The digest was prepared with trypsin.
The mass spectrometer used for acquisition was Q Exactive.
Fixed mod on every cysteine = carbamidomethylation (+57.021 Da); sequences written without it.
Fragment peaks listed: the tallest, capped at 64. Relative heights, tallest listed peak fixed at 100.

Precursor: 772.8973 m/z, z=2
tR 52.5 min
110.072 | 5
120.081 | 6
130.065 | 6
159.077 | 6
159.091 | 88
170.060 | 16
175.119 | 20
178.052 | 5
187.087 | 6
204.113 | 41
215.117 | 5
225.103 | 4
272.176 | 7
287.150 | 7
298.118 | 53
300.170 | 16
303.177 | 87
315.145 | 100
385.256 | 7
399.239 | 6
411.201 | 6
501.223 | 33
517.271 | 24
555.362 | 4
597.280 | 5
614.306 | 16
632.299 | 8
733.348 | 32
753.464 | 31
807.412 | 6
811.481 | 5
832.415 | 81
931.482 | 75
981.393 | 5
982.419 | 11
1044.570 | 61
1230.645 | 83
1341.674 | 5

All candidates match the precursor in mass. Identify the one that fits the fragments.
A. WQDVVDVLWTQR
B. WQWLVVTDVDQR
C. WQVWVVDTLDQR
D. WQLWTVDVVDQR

B fits best.

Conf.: 0.99
Explained peaks:
y1 +R: 175.119
y2 +Q: 303.177
y4 +VD: 517.271
y5 +D: 632.299
y6 +T: 733.348
y7 +V: 832.415
y8 +V: 931.482
y9 +L: 1044.570
y10 +W: 1230.645
b2 +WQ: 315.145
b3 +W: 501.223
b4 +L: 614.306
y11-17: 1341.674
b2-17: 298.118
b4-17: 597.280
a2: 287.150
int. WL-28: 272.176
int. WL: 300.170
int. WLV: 399.239
immonium W: 159.091